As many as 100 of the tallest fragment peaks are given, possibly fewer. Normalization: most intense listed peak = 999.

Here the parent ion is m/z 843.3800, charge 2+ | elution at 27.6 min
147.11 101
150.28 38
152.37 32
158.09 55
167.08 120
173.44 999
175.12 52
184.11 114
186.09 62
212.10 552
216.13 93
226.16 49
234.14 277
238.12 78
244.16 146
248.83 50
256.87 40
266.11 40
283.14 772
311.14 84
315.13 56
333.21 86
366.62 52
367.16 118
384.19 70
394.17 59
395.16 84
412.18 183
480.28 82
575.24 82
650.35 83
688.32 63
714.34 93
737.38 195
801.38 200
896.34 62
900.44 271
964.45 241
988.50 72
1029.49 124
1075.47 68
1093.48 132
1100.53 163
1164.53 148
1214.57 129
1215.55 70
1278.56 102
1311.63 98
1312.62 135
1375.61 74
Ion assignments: y1 +K 147.11; y2 +S 234.14; y3 +V 333.21; y4 +F 480.28; y6 +SM[Oxidation] 714.34; y7 +S 801.38; y8 +Y 964.45; y9 +E 1093.48; y10 +A 1164.53; y11 +N 1278.56; y12 +P 1375.61; y12++ 688.32; b2 +FY 311.14; y2-H2O 216.13; y6-CH4SO 650.35; y7-CH4SO 737.38; y8-CH4SO 900.44; y9-CH4SO 1029.49; y9-H2O 1075.47; y10-CH4SO 1100.53; y11-CH4SO 1214.57; a2 283.14; internal NAE 315.13; internal PNAE 412.18; internal PNAEY 575.24
Assignment: FYPNAEYSSM[Oxidation]FVSK - very high
Formula: C78H108N16O24S; Calculated mass: 1684.7443 Da; Bond coverage: 11 of 13; Organism: Clostridioides difficile; Precursor neutral mass: 1684.745 Da; Order not fixed by the main ion series: F1-Y2, S9-M10

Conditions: The sample was prepared from Clostridioides difficile 630. Sample conditions: strain: 630; material: cell lysate; extract: RNA-bait pull-down eluate (streptavidin beads). Protein cleavage by trypsin. Run on Orbitrap Fusion, fragmented with HCD.